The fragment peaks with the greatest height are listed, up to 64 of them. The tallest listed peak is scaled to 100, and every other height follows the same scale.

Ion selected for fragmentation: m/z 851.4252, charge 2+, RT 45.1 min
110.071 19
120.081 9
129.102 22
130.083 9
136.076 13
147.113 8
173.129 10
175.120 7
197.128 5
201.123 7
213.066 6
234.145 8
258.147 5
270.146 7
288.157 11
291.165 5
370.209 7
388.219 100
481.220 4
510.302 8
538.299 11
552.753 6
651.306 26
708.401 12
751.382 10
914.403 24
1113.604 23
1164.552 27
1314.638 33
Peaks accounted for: y1 +K at 147.113 | y2 +S at 234.145 | y3 +G at 291.165 | y4 +P at 388.219 | y12 at 1164.552 | y13^2+ +H at 651.306 | y15^2+ +SI at 751.382 | b2 +SL at 201.123 | b3 +S at 288.157 | b5 +IH at 538.299 | b7 +GI at 708.401 | b13 at 1314.638 | y1-H2O at 129.102 | y4-H2O at 370.209 | b3-H2O at 270.146 | a2 at 173.129 | a5 at 510.302 | imm(H) at 110.071 | imm(F) at 120.081
Sequences that fit:
#1 SLSIHGIEGAFSDPGSK (prob. 0.99)
Modified residues: none
Precursor mass error: -0.7 ppm
Matched intensity: 77%
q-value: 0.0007
Neutral mass: 1700.836 Da
Termini: one end was not made by the enzyme

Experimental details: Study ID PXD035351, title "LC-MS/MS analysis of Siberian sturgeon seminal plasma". Organism(s): Acipenser baerii. Sample details: material: seminal plasma; treatment: LH-RH injection. Enzyme: trypsin. Mass spectrometer: Orbitrap Exploris 480.